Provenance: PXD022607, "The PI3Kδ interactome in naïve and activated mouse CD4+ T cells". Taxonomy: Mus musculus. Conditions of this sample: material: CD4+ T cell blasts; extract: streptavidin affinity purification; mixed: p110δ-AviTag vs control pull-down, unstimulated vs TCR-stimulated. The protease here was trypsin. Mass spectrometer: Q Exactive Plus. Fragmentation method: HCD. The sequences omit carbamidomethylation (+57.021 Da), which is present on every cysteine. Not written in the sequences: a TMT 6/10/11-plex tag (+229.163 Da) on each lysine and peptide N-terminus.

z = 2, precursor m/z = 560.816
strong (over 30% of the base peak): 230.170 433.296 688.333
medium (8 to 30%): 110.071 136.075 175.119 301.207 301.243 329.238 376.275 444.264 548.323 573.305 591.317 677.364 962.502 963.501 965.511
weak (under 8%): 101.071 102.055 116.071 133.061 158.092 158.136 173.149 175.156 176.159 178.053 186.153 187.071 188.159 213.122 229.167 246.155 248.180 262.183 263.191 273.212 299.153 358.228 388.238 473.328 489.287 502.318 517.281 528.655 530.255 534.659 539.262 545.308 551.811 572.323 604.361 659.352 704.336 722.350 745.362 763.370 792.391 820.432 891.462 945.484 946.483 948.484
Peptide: ASEGGGGK (good)
Modified residues: only the fixed ones; Formula: C41[13C]8H83N11[15N]2O16; Calculated monoisotopic mass: 1119.6290 Da; Precursor neutral mass: 1119.617 Da; Order taken from the database: none
Fragment annotation: 102.055 = imm(E) | 230.170 = cleaved tag | 273.212 = a1 | 301.207 = b1 | 376.275 = y1 | 388.238 = b2 | 433.296 = y2 | 489.287 = a3 | 517.281 = b3 | 551.811 = p-H2O^2+ | 604.361 = y5 | 745.362 = b7 | 820.432 = y7